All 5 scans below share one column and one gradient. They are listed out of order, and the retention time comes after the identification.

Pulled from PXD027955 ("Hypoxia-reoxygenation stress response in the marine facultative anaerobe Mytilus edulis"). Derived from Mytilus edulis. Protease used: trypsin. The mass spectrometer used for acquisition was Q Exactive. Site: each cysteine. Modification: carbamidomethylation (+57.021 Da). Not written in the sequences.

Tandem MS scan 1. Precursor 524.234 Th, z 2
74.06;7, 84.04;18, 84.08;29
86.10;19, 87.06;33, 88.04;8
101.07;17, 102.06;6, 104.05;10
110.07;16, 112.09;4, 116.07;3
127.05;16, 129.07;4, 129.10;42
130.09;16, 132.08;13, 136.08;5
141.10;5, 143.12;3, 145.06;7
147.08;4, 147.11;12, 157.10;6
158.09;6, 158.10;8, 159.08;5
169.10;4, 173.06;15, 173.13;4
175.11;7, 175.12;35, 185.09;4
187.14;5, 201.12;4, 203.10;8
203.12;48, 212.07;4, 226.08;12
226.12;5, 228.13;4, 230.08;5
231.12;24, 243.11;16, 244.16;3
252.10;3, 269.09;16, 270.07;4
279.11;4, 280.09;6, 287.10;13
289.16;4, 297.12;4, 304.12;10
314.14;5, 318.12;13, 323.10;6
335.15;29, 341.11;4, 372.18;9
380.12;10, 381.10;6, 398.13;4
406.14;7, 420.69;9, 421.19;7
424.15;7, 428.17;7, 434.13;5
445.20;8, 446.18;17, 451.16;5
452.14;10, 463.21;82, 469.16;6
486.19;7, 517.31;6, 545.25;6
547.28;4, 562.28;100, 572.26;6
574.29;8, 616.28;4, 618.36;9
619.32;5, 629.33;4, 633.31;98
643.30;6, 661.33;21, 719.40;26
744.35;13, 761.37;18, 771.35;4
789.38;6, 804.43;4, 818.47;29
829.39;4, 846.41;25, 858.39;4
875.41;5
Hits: {"GDNQAVQCR": "secure, 99%"}
Peak identities:
| m/z | ion |
|---|---|
| 84.04 | imm. Q-NH3 |
| 87.06 | imm. N |
| 88.04 | imm. D |
| 101.07 | imm. Q |
| 112.09 | imm. R-NH3 |
| 145.06 | a2+ |
| 158.09 | y1-NH3+ |
| 173.06 | b2+ |
| 175.12 | y1+ |
| 269.09 | b3-H2O+ |
| 270.07 | b3-NH3+ |
| 287.10 | b3+ |
| 314.14 | internal NQA |
| 318.12 | y2-NH3+ |
| 335.15 | y2+ |
| 398.13 | b4-NH3+ |
| 445.20 | y3-H2O+ |
| 446.18 | y3-NH3+ |
| 463.21 | y3+ |
| 469.16 | b5-NH3+ |
| 486.19 | b5+ |
| 545.25 | y4-NH3+ |
| 562.28 | y4+ |
| 616.28 | y5-NH3+ |
| 633.31 | y5+ |
| 744.35 | y6-NH3+ |
| 761.37 | y6+ |
| 858.39 | y7-NH3+ |
| 875.41 | y7+ |
Retention time: 12.0 min

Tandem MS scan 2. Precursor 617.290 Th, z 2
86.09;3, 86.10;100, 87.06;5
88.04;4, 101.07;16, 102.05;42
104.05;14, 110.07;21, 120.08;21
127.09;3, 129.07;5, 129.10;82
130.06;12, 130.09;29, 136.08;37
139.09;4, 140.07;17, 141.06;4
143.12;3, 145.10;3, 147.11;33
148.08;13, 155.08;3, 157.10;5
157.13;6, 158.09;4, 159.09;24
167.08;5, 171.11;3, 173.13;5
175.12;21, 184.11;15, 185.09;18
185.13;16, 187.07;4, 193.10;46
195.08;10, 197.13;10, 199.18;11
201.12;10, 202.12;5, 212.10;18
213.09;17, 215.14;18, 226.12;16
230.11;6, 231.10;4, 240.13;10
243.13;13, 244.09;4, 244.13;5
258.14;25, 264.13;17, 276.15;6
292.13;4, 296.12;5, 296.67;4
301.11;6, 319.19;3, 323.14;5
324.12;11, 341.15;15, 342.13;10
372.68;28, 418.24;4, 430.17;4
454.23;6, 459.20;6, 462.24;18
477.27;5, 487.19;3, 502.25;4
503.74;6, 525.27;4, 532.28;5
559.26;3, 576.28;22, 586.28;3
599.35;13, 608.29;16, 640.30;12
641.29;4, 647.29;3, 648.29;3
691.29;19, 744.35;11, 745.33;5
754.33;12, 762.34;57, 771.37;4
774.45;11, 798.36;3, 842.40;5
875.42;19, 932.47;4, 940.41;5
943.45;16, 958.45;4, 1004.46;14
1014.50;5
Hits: {"QTEIADNWEK": "secure, 99%"}
Peak identities:
| m/z | ion |
|---|---|
| 86.10 | imm. L/I |
| 87.06 | imm. N |
| 88.04 | imm. D |
| 101.07 | a1+ |
| 102.05 | imm. E |
| 129.10 | y1-H2O+ |
| 130.09 | y1-NH3+ |
| 147.11 | y1+ |
| 157.13 | internal IA-CO |
| 159.09 | imm. W |
| 185.13 | internal IA |
| 187.07 | internal AD |
| 202.12 | a2+ |
| 212.10 | b2-H2O+ |
| 213.09 | b2-NH3+ |
| 215.14 | internal EI-CO |
| 230.11 | b2+ |
| 231.10 | internal TE |
| 243.13 | internal EI |
| 258.14 | y2-H2O+ |
| 276.15 | y2+ |
| 301.11 | internal ADN |
| 341.15 | b3-H2O+ |
| 342.13 | b3-NH3+ |
| 430.17 | internal NWE |
| 462.24 | y3+ |
| 487.19 | internal ADNW |
| 525.27 | b5-H2O+ |
| 576.28 | y4+ |
| 608.29 | precursor-H2O++ |
| 691.29 | y5+ |
| 754.33 | b7-H2O+ |
| 762.34 | y6+ |
| 875.42 | y7+ |
| 940.41 | b8-H2O+ |
| 1004.46 | y8+ |
Retention time: 57.2 min

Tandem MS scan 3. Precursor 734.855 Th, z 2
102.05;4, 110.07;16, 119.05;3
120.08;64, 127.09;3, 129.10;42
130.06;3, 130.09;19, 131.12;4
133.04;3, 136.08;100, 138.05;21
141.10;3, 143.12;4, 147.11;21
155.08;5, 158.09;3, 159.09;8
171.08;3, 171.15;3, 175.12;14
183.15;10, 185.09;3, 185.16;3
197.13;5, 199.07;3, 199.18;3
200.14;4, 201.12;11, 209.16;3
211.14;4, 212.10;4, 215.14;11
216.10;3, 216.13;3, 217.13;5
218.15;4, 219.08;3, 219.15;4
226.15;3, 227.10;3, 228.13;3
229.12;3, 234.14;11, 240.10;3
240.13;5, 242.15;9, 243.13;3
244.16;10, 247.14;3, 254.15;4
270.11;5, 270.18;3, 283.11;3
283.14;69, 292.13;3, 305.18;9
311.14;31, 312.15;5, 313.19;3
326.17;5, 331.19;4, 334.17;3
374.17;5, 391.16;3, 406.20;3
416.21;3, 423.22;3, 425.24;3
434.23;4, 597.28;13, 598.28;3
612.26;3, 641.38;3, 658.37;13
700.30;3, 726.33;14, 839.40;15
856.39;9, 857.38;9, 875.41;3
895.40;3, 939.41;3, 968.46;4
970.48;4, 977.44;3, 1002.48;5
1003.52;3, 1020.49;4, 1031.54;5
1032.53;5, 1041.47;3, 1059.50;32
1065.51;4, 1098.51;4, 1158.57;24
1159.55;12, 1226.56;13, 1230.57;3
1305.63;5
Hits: {"YFVGYLEYESAK": "secure, 99%"}
Peak identities:
| m/z | ion |
|---|---|
| 102.05 | imm. E |
| 120.08 | imm. F |
| 129.10 | y1-H2O+ |
| 130.09 | y1-NH3+ |
| 136.08 | imm. Y |
| 147.11 | y1+ |
| 200.14 | y2-H2O+ |
| 201.12 | y2-NH3+ |
| 215.14 | internal LE-CO |
| 218.15 | y2+ |
| 219.15 | internal FV-CO |
| 243.13 | internal LE |
| 247.14 | internal FV |
| 283.14 | a2+ |
| 305.18 | y3+ |
| 311.14 | b2+ |
| 334.17 | internal GYL |
| 416.21 | y4-H2O+ |
| 434.23 | y4+ |
| 597.28 | y5+ |
| 726.33 | y6+ |
| 839.40 | y7+ |
| 1002.48 | y8+ |
| 1041.47 | y9-H2O+ |
| 1059.50 | y9+ |
| 1158.57 | y10+ |
| 1305.63 | y11+ |
Retention time: 94.0 min

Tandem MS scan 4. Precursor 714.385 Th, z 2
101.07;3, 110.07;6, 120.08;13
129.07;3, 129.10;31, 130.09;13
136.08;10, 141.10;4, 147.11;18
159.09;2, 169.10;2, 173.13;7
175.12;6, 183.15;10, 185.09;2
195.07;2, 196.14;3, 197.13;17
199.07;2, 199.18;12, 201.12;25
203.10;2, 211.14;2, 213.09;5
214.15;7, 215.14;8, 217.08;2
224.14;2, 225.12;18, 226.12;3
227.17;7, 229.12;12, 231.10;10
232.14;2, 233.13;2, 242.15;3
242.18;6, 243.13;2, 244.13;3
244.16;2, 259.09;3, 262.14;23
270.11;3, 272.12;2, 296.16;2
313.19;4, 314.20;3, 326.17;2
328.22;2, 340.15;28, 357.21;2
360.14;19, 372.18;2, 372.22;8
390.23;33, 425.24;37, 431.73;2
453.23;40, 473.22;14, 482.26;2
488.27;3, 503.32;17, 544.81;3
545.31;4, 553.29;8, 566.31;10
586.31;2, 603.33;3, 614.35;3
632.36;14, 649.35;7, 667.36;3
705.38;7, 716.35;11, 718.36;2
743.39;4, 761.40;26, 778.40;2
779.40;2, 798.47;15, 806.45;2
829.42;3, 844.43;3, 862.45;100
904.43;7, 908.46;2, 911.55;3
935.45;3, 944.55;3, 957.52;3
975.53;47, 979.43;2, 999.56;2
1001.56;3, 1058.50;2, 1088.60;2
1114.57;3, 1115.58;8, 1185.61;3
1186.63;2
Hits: {"(pyro)-QLDLLTEEIKDK": "secure, 99%"}
Peak identities:
| m/z | ion |
|---|---|
| 101.07 | imm. Q |
| 129.10 | y1-H2O+ |
| 130.09 | y1-NH3+ |
| 147.11 | y1+ |
| 197.13 | a2+ |
| 199.18 | internal LL-CO |
| 201.12 | internal LD-CO |
| 203.10 | internal TE-CO |
| 213.09 | internal TE-H2O |
| 215.14 | internal LT |
| 225.12 | b2+ |
| 227.17 | internal LL |
| 229.12 | internal LD |
| 231.10 | internal TE |
| 242.18 | internal IK |
| 243.13 | internal EI |
| 244.13 | y2-H2O+ |
| 259.09 | internal EE |
| 262.14 | y2+ |
| 328.22 | internal LLT |
| 340.15 | b3+ |
| 357.21 | internal IKD |
| 360.14 | internal TEE |
| 372.18 | internal EEI |
| 372.22 | y3-H2O+ |
| 390.23 | y3+ |
| 425.24 | a4+ |
| 431.73 | y7++ |
| 453.23 | b4+ |
| 473.22 | internal LTEE |
| 488.27 | y8++ |
| 503.32 | y4+ |
| 544.81 | y9++ |
| 545.31 | y9++ iso1 |
| 566.31 | b5+ |
| 614.35 | y5-H2O+ |
| 632.36 | y5+ |
| 649.35 | b6-H2O+ |
| 667.36 | b6+ |
| 705.38 | precursor-H2O++ |
| 743.39 | y6-H2O+ |
| 761.40 | y6+ |
| 778.40 | b7-H2O+ |
| 844.43 | y7-H2O+ |
| 862.45 | y7+ |
| 957.52 | y8-H2O+ |
| 975.53 | y8+ |
Retention time: 123.7 min

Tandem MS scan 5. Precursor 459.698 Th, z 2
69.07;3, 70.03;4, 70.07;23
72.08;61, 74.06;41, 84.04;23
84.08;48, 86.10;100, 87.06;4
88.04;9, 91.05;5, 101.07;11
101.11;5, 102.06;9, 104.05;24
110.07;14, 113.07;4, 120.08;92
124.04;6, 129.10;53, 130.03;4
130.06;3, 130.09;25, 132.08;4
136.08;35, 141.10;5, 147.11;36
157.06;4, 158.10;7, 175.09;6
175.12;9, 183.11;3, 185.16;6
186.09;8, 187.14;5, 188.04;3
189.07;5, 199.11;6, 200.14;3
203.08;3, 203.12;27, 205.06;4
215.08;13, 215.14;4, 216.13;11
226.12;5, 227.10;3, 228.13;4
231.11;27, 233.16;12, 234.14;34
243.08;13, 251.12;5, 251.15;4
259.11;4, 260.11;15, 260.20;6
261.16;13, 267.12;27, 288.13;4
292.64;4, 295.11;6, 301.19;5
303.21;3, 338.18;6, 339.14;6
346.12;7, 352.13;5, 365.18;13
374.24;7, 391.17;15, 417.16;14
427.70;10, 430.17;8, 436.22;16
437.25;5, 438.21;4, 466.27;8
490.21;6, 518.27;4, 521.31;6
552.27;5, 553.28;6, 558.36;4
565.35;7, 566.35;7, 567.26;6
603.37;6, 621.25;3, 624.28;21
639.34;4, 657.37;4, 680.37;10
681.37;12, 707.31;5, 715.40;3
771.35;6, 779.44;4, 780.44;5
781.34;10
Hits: {"M(ox)FGMAMSK": "secure, 99%"}
Peak identities:
| m/z | ion |
|---|---|
| 84.08 | imm. K-NH3 |
| 101.11 | imm. K |
| 104.05 | imm. M |
| 120.08 | imm. F |
| 129.10 | y1-H2O+ |
| 130.09 | y1-NH3+ |
| 147.11 | y1+ |
| 216.13 | y2-H2O+ |
| 231.11 | b2-CH4SO+ |
| 234.14 | y2+ |
| 260.11 | internal GMA |
| 267.12 | a2+ |
| 288.13 | b3-CH4SO+ |
| 295.11 | b2+ |
| 352.13 | b3+ |
| 365.18 | y3+ |
| 427.70 | precursor-CH4SO++ |
| 436.22 | y4+ |
| 490.21 | b5-CH4SO+ |
| 567.26 | y5+ |
| 621.25 | b6-CH4SO+ |
| 624.28 | y6+ |
| 771.35 | y7+ |
Retention time: 51.7 min